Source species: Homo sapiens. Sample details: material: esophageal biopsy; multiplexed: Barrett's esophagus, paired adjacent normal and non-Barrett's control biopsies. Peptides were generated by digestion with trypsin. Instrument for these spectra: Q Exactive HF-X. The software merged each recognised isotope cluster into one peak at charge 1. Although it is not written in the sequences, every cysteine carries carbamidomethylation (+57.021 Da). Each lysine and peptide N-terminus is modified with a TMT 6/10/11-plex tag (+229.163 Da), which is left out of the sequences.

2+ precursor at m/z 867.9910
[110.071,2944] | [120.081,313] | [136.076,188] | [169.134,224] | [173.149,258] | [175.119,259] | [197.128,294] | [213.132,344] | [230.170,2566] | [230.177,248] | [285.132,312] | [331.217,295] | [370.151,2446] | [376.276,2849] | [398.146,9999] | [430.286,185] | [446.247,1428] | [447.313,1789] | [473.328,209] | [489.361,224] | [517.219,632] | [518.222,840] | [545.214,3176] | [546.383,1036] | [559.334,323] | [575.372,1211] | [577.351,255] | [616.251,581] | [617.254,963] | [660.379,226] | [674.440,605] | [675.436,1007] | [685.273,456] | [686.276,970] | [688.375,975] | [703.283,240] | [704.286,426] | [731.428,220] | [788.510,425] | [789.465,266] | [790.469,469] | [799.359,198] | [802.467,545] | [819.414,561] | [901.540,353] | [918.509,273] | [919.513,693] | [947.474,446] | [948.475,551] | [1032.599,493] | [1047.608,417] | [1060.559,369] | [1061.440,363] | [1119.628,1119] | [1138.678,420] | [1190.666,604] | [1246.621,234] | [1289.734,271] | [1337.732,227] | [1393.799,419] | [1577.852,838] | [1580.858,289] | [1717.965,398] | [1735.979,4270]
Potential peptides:
1) TDLEMQIEGLK 0.99
PTMs: only the fixed ones
Theoretical neutral mass: 1733.9639 Da
Mass error: +2.0 ppm
Observed mass: 1733.967 Da
Order not shown by the fragments: none
Identified fragments:
376.276	y1
489.361	y2
546.383	y3
788.510	y5
1047.608	y7
1289.734	y9
331.217	b1
446.247	b2
559.334	b3
688.375	b4
819.414	b5
947.474	b6
1060.559	b7
1246.621	b9
660.379	a4
230.170	cleaved tag